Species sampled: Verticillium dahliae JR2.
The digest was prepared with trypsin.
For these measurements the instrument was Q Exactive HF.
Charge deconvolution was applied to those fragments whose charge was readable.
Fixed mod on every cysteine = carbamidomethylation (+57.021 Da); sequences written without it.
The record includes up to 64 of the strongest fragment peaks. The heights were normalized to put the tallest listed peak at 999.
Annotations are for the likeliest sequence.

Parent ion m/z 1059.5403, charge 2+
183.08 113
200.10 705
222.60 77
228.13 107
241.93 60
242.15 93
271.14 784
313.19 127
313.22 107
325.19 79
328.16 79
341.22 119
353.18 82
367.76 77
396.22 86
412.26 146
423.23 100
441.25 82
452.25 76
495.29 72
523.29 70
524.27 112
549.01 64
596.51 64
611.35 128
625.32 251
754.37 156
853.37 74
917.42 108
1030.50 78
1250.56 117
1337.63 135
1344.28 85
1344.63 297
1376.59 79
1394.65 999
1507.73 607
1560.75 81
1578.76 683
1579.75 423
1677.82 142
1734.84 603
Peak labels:
ion	m/z
b2-NH3+	183.08
b2+	200.10
internal GVA	228.13
internal ALG	242.15
b3+	271.14
internal QAL	313.19
internal ALGV	341.22
y3+	423.23
b5+	441.25
b6-NH3+	523.29
y4+	524.27
b7+	611.35
y5+	625.32
y6+	754.37
y7+	917.42
y8+	1030.50
y11+	1337.63
y12+	1394.65
y13+	1507.73
y14-H2O+	1560.75
y14+	1578.76
y15+	1677.82
y16+	1734.84
Best candidate: AQALGVAIGSGYLYETTFEK - confident
Modifications: none | Molecular formula: C97H148N22O31 | Mass error: -1.0 ppm | Explained intensity: 75% | Bond coverage: 14 of 19 | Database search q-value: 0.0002